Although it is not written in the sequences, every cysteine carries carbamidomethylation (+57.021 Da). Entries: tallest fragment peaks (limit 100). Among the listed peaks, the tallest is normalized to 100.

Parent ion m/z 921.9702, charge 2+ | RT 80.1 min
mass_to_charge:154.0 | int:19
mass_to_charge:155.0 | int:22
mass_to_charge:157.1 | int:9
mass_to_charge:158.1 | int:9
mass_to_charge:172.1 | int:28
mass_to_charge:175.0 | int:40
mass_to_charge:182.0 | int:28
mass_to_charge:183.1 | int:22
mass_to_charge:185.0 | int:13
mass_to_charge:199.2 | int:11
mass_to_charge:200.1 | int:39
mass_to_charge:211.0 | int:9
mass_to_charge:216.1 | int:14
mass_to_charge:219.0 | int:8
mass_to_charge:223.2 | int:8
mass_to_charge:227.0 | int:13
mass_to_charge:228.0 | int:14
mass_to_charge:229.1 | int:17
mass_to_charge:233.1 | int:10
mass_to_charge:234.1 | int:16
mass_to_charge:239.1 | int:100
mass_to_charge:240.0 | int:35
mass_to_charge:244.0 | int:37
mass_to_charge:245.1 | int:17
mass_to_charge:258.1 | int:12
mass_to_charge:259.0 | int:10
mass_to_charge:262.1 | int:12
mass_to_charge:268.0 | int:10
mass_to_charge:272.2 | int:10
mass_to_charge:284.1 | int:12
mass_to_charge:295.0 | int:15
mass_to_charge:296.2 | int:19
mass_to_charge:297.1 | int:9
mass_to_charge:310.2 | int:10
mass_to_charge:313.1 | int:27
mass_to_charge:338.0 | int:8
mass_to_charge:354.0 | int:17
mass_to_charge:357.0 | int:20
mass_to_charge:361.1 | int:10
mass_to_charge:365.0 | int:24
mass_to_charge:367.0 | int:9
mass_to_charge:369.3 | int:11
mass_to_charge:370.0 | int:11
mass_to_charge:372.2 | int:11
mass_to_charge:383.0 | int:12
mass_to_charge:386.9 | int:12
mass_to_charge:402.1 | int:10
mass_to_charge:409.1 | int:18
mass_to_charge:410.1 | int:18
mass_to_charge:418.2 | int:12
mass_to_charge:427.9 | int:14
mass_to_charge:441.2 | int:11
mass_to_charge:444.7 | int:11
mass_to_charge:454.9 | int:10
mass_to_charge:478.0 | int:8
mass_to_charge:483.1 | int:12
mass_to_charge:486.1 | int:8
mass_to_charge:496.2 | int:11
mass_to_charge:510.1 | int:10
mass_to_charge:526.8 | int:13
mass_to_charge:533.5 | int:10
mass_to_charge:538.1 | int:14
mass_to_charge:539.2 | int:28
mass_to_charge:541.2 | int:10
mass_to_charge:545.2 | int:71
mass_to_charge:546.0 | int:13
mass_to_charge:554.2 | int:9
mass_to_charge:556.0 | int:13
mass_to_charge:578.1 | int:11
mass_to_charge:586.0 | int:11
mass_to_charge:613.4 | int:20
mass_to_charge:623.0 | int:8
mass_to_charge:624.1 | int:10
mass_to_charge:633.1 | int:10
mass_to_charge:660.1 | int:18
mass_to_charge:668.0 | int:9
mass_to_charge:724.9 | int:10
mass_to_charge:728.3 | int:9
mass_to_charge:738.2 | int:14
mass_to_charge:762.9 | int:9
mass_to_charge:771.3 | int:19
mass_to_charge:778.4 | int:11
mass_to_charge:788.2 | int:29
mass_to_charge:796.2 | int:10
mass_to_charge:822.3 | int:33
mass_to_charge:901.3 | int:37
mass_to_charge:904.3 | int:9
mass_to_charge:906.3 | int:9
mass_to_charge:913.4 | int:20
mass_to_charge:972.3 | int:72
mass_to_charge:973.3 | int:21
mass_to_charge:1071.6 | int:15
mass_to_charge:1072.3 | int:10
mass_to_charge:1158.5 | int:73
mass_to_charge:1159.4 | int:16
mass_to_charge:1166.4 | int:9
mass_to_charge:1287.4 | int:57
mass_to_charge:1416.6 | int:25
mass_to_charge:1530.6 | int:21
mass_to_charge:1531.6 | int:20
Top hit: QALNEESVALQDE(+14.02)LNR (confidence 0.90)
Calculated mass: 1841.9119 Da | Mass error: +7.6 ppm | Backbone bonds with an ion: 13 of 15 | From protein: Flagellin A (flaA, P0C6C3) | Measured neutral mass: 1841.926 Da | Order not fixed by the main ion series: Q1-A2, L14-N15
Marked peaks: 172.1 -> a2+ | 175.0 -> y1+ | 182.0 -> b2-H2O+ | 200.1 -> b2+ | 295.0 -> b3-H2O+ | 296.2 -> b3-NH3+ | 313.1 -> b3+ | 402.1 -> y3+ | 409.1 -> b4-H2O+ | 538.1 -> b5-H2O+ | 539.2 -> b5-NH3+ | 545.2 -> y4+ | 546.0 -> y4+ isotope | 660.1 -> y5+ | 771.3 -> y6-NH3+ | 788.2 -> y6+ | 822.3 -> y14++ | 901.3 -> y7+ | 972.3 -> y8+ | 973.3 -> y8+ isotope | 1071.6 -> y9+ | 1158.5 -> y10+ | 1159.4 -> y10+ isotope | 1287.4 -> y11+ | 1416.6 -> y12+ | 1530.6 -> y13+ | 1531.6 -> y13+ isotope

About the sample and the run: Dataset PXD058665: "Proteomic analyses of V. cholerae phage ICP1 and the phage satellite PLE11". Species listed for the study: Vibrio cholerae O1 biovar El Tor str. N16961 and Vibrio phage ICP1_2006_E. Protease for the digest: trypsin. The instrument was Orbitrap Fusion Lumos, and the fragmentation method was HCD. The fragment scans are low resolution (about ±0.5 m/z).